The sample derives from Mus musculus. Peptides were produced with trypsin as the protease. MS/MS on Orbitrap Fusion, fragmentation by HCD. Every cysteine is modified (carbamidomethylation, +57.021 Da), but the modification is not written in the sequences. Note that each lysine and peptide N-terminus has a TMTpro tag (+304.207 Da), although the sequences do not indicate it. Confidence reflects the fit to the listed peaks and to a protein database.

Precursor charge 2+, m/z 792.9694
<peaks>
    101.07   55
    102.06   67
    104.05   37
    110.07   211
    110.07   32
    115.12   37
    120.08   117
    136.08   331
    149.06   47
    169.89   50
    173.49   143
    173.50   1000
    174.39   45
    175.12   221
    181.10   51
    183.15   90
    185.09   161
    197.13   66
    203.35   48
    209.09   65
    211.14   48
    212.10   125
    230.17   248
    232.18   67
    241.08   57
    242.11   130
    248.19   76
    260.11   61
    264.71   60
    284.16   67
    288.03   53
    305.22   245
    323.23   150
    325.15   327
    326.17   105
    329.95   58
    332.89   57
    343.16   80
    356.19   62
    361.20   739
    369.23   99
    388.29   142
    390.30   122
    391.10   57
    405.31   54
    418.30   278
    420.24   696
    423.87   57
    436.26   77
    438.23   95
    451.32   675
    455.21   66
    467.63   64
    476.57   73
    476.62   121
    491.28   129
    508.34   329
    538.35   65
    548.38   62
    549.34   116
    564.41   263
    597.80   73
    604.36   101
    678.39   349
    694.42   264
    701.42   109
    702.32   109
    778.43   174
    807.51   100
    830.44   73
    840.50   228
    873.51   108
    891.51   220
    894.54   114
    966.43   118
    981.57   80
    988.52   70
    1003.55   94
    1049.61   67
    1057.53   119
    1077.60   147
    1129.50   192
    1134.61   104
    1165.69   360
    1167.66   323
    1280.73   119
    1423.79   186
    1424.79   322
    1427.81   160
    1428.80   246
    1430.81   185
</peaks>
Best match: N(deam)ALSSLWGK
Probability correct: 0.99
Matched intensity: 27%; Bond coverage: 8 of 8; Neutral mass: 1583.924 Da
Assigned peaks: 420.24 b1, 451.32 y1, 1165.69 y8, 508.34 y2, 694.42 y3, 305.22 whole tag, 891.51 b6, 778.43 b5, 1077.60 b7, 491.28 b2, 894.54 y5, 873.51 b6-H2O, 1134.61 b8, 604.36 b3, 807.51 y4, 981.57 y6, 1049.61 a7